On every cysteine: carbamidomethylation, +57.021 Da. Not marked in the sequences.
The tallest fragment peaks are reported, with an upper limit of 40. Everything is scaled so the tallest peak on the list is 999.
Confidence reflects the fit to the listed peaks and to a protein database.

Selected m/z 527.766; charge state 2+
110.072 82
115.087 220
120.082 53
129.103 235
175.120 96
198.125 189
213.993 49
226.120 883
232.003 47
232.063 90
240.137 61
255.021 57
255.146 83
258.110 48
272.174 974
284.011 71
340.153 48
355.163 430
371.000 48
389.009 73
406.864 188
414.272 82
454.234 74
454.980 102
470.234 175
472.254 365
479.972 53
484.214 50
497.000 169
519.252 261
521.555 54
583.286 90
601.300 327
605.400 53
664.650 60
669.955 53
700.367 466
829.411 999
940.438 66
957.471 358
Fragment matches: y(1) 175.120, y(2) 272.174, y(4) 472.254, y(5) 601.300, y(6) 700.367, y(7) 829.411, y(8) 957.471, b(2) 226.120, b(3) 355.163, b(4) 454.234, y(2)-17 255.146, y(5)-18 583.286, y(8)-17 940.438, y(8)-18^2+ 470.234, a(2) 198.125, prec-17^2+ 519.252, int(QE) 258.110
Possible sequences:
1. PQEVEAEPR: almost certain, 99%
Modifications: none
Matched intensity: 75%
Protein: Probable N-acetyltransferase 16 (NAT16, Q8N8M0)
Location: 33-41
Observed mass: 1053.517 Da

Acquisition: The sample derives from Homo sapiens. Proteolysis was carried out with trypsin. Peptides were fragmented with HCD.